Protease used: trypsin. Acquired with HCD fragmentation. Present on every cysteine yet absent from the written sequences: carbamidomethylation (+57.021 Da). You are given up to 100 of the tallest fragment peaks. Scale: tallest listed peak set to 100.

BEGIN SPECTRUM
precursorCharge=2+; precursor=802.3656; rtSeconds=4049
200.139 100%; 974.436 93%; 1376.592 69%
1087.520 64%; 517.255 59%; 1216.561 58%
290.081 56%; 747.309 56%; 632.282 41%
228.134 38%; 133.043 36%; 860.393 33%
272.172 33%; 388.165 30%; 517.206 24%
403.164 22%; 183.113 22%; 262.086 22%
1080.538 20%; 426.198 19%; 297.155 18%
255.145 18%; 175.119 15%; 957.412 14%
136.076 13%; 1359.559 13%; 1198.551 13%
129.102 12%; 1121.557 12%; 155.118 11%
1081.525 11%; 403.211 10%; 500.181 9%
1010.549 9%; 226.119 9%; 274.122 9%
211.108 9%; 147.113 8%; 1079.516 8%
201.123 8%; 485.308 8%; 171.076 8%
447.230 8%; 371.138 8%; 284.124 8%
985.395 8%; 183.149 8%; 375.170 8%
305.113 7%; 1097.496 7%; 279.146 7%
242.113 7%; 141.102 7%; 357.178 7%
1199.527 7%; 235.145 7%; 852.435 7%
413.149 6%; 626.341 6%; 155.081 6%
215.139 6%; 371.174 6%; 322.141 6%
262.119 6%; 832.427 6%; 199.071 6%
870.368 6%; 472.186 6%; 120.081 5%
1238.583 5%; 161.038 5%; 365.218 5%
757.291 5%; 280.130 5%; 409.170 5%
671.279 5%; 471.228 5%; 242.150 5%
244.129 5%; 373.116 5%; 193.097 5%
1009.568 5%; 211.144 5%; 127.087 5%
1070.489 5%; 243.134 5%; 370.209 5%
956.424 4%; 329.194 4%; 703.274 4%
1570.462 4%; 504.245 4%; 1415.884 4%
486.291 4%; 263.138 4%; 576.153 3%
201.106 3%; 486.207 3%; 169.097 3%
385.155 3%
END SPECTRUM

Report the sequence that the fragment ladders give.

The precursor, m/z 802.3656 with charge state 2+, has neutral mass 1602.717 Da.

The y-ion series, read from the C-terminus, with a start of 19.018 (water plus a proton):
y1 175.119: +156.101 = R
y2 272.172: +97.053 = P
y3 403.211: +131.039 = M
y4 517.255: +114.044 = N
y5 632.282: +115.027 = D
y6 747.309: +115.027 = possibly D
y7 860.393: +113.084 = L/I
y8 974.436: +114.043 = N
y9 1087.520: +113.084 = L/I
y10 1216.561: +129.041 = E
y11 1376.592: +160.031 = C(+57.02)
Delta mass, final y ion to intact peptide (MH+): 227.13 = possibly A + R, or L/I + N, or Q + V

b series read N-terminus first; origin at a proton (1.007):
b2 228.134: +227.127 = possibly A + R, or L/I + N, or Q + V
b3 388.165: +160.031 = C(+57.02)
b4 517.206: +129.041 = E

So far the sequence reads {227.127}CELNL{115.027}DNMPR, with masses in place of the unread parts. Read L as L or I.

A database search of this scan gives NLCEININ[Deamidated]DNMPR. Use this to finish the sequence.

227.127 Da is NL, whose residues add up to 227.127.
115.027 Da is N[Deamidated], whose residues add up to 115.027.
The whole peptide comes to 1602.713 Da, against 1602.717 measured.

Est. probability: 0.99
Interpreted peaks:
imm C(cam): 133.043
y(1): 175.119
a(2): 200.139
b(2)-NH3: 211.108
internal-EI-CO: 215.139
b(2): 228.134
internal-EI: 243.134
y(2)-NH3: 255.145
internal-CE-CO: 262.086
y(2): 272.172
internal-LC: 274.122
internal-CE: 290.081
internal-EIN: 357.178
b(3)-NH3: 371.138
internal-LCE-H2O: 385.155
b(3): 388.165
internal-LCE: 403.164
y(3): 403.211
b(4)-NH3: 500.181
b(4): 517.206
y(4): 517.255
y(5): 632.282
y(6): 747.309
y(7): 860.393
y(8)-H2O: 956.424
y(8)-NH3: 957.412
y(8): 974.436
y(9)-NH3: 1070.489
y(9): 1087.520
y(10)-H2O: 1198.551
y(10)-NH3: 1199.527
y(10): 1216.561
y(11)-NH3: 1359.559
y(11): 1376.592